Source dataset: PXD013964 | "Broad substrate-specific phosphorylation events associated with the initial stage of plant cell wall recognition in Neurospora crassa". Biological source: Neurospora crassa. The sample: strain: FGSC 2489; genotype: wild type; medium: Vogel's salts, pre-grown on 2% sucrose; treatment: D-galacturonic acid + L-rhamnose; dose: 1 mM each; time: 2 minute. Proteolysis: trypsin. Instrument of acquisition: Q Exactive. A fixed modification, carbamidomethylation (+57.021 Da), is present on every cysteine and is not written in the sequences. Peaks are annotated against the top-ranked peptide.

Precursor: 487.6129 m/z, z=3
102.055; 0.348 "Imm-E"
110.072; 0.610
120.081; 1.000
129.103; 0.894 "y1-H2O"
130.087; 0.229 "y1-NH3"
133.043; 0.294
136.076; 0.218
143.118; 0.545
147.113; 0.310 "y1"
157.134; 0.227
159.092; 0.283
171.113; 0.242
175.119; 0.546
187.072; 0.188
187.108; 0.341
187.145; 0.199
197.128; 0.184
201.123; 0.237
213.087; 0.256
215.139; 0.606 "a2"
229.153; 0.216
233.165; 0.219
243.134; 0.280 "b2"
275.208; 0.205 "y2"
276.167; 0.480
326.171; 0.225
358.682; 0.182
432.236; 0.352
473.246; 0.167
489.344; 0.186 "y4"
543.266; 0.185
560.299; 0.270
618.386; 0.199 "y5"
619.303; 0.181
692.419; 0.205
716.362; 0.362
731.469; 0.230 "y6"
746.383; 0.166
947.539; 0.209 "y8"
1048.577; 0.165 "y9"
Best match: IEGLTSEIETLKK (99%)
PTMs: none
Monoisotopic mass: 1459.8134 Da
Explained intensity: 31%
Stretches of unproven order: I1-E2, G3-L4, S6-E7, T10-L11